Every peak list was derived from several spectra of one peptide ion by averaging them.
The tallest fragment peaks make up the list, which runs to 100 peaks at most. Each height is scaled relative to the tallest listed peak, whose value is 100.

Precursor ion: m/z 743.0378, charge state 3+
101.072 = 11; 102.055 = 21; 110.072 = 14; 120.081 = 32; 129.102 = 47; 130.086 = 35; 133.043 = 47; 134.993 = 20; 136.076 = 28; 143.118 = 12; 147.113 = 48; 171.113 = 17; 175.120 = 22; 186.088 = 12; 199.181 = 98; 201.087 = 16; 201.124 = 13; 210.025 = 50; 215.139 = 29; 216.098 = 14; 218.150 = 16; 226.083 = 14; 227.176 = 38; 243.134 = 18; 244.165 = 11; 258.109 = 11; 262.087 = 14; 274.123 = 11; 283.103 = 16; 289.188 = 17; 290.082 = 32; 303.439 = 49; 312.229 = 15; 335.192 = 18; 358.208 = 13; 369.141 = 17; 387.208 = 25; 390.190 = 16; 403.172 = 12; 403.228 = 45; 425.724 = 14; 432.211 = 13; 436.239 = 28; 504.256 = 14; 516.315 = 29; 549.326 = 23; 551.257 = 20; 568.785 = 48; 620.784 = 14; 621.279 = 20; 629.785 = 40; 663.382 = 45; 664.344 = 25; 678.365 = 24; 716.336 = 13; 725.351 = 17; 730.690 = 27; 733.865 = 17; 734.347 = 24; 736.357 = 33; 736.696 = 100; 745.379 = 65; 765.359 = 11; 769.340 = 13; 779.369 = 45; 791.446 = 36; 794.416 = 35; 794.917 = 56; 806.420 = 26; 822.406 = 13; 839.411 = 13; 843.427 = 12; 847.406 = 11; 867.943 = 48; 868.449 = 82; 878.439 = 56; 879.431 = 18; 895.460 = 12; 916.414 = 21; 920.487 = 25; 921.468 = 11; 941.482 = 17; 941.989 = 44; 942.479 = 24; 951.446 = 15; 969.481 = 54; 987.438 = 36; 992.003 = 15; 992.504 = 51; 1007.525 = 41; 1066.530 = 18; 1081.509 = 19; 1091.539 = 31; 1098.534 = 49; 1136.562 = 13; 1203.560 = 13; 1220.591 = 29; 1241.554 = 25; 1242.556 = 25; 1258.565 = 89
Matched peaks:
- y1, 147.113
- y2, 218.150
- y3, 289.188
- y4, 403.228
- y5, 516.315
- y6, 663.382
- y7, 791.446
- y8, 920.487
- y10, 1091.539
- y11, 1220.591
- b2, 171.113
- b5, 551.257
- b6, 664.344
- b7, 779.369
- b7 2+, 390.190
- b8, 878.439
- b9, 1007.525
- b9 2+, 504.256
- b10, 1136.562
- b10 2+, 568.785
- y1-H2O, 129.102
- y1-NH3, 130.086
- y2-NH3, 201.124
- y11-NH3, 1203.560
- b15-H2O 2+, 847.406
- a2, 143.118
- imm Q, 101.072
- imm E, 102.055
- imm H, 110.072
- imm F, 120.081
- b8 isotope, 879.431
Leading candidate: LGEHNIDVL(ox)EGNEQFINAAK
Chance of being right: 99%
Modifications: oxidation on L9
Explained intensity: 30%

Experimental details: This one is from Escherichia coli. Fragmentation type: HCD.